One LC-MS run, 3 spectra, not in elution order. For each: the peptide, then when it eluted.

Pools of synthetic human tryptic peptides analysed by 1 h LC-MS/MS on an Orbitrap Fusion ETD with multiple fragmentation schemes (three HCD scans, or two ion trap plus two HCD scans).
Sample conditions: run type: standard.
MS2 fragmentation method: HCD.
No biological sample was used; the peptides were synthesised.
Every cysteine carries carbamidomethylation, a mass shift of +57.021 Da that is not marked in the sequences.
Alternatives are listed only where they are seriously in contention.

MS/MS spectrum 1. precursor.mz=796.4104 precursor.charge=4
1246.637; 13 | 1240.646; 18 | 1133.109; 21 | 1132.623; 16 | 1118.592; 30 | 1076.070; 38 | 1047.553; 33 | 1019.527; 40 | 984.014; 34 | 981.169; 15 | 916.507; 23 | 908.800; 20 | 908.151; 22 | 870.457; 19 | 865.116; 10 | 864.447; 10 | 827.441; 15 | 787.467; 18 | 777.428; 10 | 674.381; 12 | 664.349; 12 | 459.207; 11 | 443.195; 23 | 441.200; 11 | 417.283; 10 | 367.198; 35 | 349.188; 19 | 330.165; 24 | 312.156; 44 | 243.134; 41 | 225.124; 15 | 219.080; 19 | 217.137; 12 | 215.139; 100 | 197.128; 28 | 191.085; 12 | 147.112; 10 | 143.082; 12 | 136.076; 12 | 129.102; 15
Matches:
1) ELSMLESEILAGKMYIQQAMELQEAAKK [99%]
Matched peaks:
1246.637; 13 y11 | 1240.646; 18 y22++ | 1133.109; 21 unknown | 1132.623; 16 y20++ | 1118.592; 30 y10 | 1076.070; 38 y19++ | 1047.553; 33 y9 | 1019.527; 40 y18++ | 984.014; 34 y17++ | 981.169; 15 unknown | 916.507; 23 y8 | 908.800; 20 unknown | 908.151; 22 y24+++ | 870.457; 19 y23+++ | 865.116; 10 unknown | 864.447; 10 unknown | 827.441; 15 y22+++ | 787.467; 18 y7 | 777.428; 10 unknown | 674.381; 12 y6 | 664.349; 12 unknown | 459.207; 11 internal LESE | 443.195; 23 b4-H2O | 441.200; 11 unknown | 417.283; 10 y4 | 367.198; 35 unknown | 349.188; 19 unknown | 330.165; 24 b3 | 312.156; 44 b3-H2O | 243.134; 41 b2 | 225.124; 15 b2-H2O | 219.080; 19 internal SM | 217.137; 12 unknown | 215.139; 100 a2 | 197.128; 28 unknown | 191.085; 12 internal SM-CO | 147.112; 10 y1 | 143.082; 12 internal AA | 136.076; 12 imm. Y | 129.102; 15 y1-H2O
Eluted at 57.3 min

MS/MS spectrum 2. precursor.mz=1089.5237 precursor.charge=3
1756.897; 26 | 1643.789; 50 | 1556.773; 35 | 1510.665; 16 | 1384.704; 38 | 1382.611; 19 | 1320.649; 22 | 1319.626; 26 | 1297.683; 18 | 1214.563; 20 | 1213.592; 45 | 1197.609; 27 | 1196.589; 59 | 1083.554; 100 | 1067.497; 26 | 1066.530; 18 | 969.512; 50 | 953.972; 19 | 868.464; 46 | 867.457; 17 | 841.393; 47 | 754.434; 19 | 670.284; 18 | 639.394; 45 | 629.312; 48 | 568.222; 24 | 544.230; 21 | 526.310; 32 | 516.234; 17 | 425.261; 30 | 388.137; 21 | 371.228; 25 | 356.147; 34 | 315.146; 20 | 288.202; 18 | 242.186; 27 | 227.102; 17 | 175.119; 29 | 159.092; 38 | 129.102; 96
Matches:
1) IKEEEPDPEEWQLSGDSTLNTNDLTHLR [99%]
Matched peaks:
1756.897; 26 y16 | 1643.789; 50 y15 | 1556.773; 35 y14 | 1510.665; 16 b12 | 1384.704; 38 y12 | 1382.611; 19 b11 | 1320.649; 22 unknown | 1319.626; 26 y23++ | 1297.683; 18 y11 | 1214.563; 20 unknown | 1213.592; 45 y21++ | 1197.609; 27 unknown | 1196.589; 59 unknown | 1083.554; 100 y9 | 1067.497; 26 b9 | 1066.530; 18 y9-NH3 | 969.512; 50 y8 | 953.972; 19 unknown | 868.464; 46 y7 | 867.457; 17 unknown | 841.393; 47 b7 | 754.434; 19 unknown | 670.284; 18 internal PEEWQ | 639.394; 45 y5 | 629.312; 48 b5 | 568.222; 24 internal PDPEE | 544.230; 21 unknown | 526.310; 32 y4 | 516.234; 17 internal KEEE | 425.261; 30 y3 | 388.137; 21 internal EEE | 371.228; 25 b3 | 356.147; 34 internal EEP | 315.146; 20 internal WQ | 288.202; 18 y2 | 242.186; 27 b2 | 227.102; 17 internal EP | 175.119; 29 y1 | 159.092; 38 imm. W | 129.102; 96 unknown
Eluted at 40.5 min

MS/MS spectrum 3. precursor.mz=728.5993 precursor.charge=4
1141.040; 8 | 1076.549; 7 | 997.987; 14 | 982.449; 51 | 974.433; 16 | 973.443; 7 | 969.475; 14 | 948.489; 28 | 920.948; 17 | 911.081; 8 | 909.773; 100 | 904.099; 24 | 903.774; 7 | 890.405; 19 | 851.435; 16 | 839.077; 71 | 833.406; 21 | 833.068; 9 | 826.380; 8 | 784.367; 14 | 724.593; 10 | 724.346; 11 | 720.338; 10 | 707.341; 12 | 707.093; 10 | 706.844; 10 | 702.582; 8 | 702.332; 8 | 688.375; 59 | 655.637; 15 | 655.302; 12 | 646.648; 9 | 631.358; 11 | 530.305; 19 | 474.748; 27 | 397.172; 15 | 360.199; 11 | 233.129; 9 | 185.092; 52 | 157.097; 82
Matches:
1) SPPDPHASQGPPASVHASDQPYGTGLGQR [99%]
Matched peaks:
1141.040; 8 unknown | 1076.549; 7 y10 | 997.987; 14 y20++ | 982.449; 51 b20++ | 974.433; 16 b10 | 973.443; 7 b20-H2O++ | 969.475; 14 y19++ | 948.489; 28 y9 | 920.948; 17 y18++ | 911.081; 8 unknown | 909.773; 100 y27+++ | 904.099; 24 unknown | 903.774; 7 unknown | 890.405; 19 unknown | 851.435; 16 y8 | 839.077; 71 y25+++ | 833.406; 21 unknown | 833.068; 9 unknown | 826.380; 8 unknown | 784.367; 14 unknown | 724.593; 10 prec-NH3++++ 13C | 724.346; 11 prec-NH3++++ | 720.338; 10 unknown | 707.341; 12 y28++++ 13C2 | 707.093; 10 y28++++ 13C | 706.844; 10 y28++++ | 702.582; 8 unknown | 702.332; 8 unknown | 688.375; 59 y7 | 655.637; 15 b20+++ 13C | 655.302; 12 b20+++ | 646.648; 9 y19+++ | 631.358; 11 y6 | 530.305; 19 y5 | 474.748; 27 y9++ | 397.172; 15 b4 | 360.199; 11 y3 | 233.129; 9 unknown | 185.092; 52 b2 | 157.097; 82 a2
Eluted at 24.8 min